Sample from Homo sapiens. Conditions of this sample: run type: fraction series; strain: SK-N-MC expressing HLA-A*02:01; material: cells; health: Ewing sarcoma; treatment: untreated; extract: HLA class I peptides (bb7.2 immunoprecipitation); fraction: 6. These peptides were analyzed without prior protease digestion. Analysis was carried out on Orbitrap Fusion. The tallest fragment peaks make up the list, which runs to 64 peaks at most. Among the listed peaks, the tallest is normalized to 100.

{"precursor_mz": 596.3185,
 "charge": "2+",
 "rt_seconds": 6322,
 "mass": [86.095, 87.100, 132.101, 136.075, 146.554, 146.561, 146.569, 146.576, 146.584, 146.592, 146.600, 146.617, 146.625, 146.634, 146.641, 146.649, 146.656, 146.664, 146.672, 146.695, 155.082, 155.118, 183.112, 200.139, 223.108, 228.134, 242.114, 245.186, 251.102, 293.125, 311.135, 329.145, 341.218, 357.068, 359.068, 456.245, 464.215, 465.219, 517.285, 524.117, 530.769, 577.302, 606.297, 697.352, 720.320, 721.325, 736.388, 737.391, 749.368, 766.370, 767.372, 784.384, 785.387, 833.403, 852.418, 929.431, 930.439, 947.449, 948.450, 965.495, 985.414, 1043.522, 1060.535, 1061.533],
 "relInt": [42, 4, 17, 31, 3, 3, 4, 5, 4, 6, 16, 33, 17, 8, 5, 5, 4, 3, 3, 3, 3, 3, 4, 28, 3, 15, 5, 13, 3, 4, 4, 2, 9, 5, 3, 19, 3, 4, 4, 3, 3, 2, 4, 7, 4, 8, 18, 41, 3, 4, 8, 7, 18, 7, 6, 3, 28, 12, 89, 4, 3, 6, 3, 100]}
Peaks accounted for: Imm-L/I (86.10) | y(1) (132.10) | Imm-Y (136.08) | a(2) (200.14) | b(2) (228.13) | int PGS (242.11) | y(2) (245.19) | int PGSS (329.15) | b(3) (341.22) | b(4) (456.25) | b(7) (697.35) | y(7) (736.39) | b(8)-H2O (766.37) | b(8) (784.38) | y(8)-H2O (833.40) | b(9)-H2O (929.43) | b(9) (947.45) | b(10) (1060.54)
Interpretation: NLLDPGSSYLL
Conf.: secure, 99%
Mods: none
Elemental formula: C54H86N12O18
Precursor error: +3.5 ppm
Intensity explained: 33%
Bond coverage: 7 of 10
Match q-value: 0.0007
From protein: PRKC apoptosis WT1 regulator protein (PAWR, Q96IZ0)
Location: 205-215
Order not fixed by the main ion series: N1-L2, P5-S7